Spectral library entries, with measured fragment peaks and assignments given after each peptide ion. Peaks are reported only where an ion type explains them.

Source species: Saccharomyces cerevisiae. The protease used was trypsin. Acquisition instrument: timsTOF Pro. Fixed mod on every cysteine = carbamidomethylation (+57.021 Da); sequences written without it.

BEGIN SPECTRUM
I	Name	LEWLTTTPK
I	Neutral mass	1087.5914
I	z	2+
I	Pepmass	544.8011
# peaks
215.141:13.4 = a2
243.136:17.4 = b2
244.168:10.3 = y2
300.172:5.7 = int. WL
411.206:4.7 = b3-H2O
423.739:8.5 = y7++
428.254:4.1 = y4-H2O
429.215:29.0 = b3
446.264:16.7 = y4
479.257:10.2 = y8-H2O++
535.794:7.2 = precursor-H2O++
547.307:100.0 = y5
642.382:5.1 = y6-H2O
660.392:83.2 = y6
828.451:7.3 = y7-H2O
829.445:25.9 = y7-NH3
846.470:86.2 = y7
957.511:6.1 = y8-H2O
END SPECTRUM
Match probability: 0.99